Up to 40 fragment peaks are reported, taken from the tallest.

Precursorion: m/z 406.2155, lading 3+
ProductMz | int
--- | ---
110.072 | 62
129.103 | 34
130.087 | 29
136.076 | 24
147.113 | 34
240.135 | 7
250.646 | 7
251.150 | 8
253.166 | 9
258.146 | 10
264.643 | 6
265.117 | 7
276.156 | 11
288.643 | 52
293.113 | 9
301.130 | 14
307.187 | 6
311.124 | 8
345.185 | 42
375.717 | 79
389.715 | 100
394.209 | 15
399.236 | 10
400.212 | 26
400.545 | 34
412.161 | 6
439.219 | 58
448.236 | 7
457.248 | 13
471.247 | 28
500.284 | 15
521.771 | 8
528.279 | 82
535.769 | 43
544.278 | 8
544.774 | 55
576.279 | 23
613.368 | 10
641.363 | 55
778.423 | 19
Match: LREELHYEK
How sure: 0.99
Modified residues: none
Chemical formula: C54H85N15O17
Monoisotopic mass: 1215.6248 Da
Precursor error: -0.1 ppm
Matched intensity: 80%
Bonds covered: 6 of 8
Ion assignments:
mz,ion
110.072,immonium H
129.103,y1-H2O
130.087,y1-NH3
136.076,immonium Y
147.113,y1
251.150,LH internal
253.166,b2-NH3
258.146,y2-H2O
264.643,b4++
265.117,YE-CO internal
276.156,y2
288.643,y4++
293.113,YE internal
301.130,HY internal
345.185,y5++
389.715,b6++
399.236,b3
400.212,parent-H2O+++
400.545,parent-NH3+++
439.219,y3
471.247,b7++
500.284,a4
528.279,b4
535.769,b8++
576.279,y4
613.368,a5
641.363,b5
778.423,b6

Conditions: The sample: run type: standard. Peptide fragmentation: HCD. These are synthetic peptides, not a digest.